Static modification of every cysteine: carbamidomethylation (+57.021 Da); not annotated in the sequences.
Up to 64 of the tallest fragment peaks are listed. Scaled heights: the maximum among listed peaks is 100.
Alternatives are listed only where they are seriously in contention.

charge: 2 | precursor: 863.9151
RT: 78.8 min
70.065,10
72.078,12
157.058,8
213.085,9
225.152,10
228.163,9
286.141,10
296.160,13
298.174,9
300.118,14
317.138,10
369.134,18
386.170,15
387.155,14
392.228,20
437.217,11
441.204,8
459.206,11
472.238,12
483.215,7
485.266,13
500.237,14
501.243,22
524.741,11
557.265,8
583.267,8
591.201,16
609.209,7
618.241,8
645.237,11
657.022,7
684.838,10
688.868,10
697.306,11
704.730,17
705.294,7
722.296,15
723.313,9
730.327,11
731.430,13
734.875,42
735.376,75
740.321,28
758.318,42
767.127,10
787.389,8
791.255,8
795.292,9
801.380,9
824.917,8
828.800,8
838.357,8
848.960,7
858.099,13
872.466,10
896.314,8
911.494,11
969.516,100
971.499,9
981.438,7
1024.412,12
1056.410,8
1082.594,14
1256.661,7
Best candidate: EEPDSSLPPAMDGLLR [0.90]
Modified residues: none
Formula: C73H119N19O27S
Precursor error: -5.0 ppm
Protein: Poly(RC)-binding protein 1 (L484_024555, W9RHP7)
Neutral mass: 1725.816 Da
Order not fixed by the main ion series: P3-D4, P9-R16
Labelled peaks: immonium P at 70.07; internal-DGL at 286.14; internal-SLP at 298.17; internal-PDS at 300.12; y9(2+) at 485.27; internal-PDSSL at 500.24; b6 at 645.24; a7 at 730.33; y14(2+) at 734.88; y14(2+) isotope at 735.38; b7 at 758.32; y8 at 872.47; y9 at 969.52; y10 at 1082.59; y12 at 1256.66

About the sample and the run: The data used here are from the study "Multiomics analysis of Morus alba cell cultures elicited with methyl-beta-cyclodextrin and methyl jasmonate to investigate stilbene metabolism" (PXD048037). The sample was sourced from Morus alba. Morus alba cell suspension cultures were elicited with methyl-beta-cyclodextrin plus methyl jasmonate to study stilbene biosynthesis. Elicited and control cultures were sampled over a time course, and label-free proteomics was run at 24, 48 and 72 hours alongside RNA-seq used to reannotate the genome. Sample conditions: material: suspension culture cells; extract: total protein, phenol extraction, tryptic digest. Cleaved with trypsin. Spectra from 6550 iFunnel Q-TOF LC/MS, fragmentation method CID.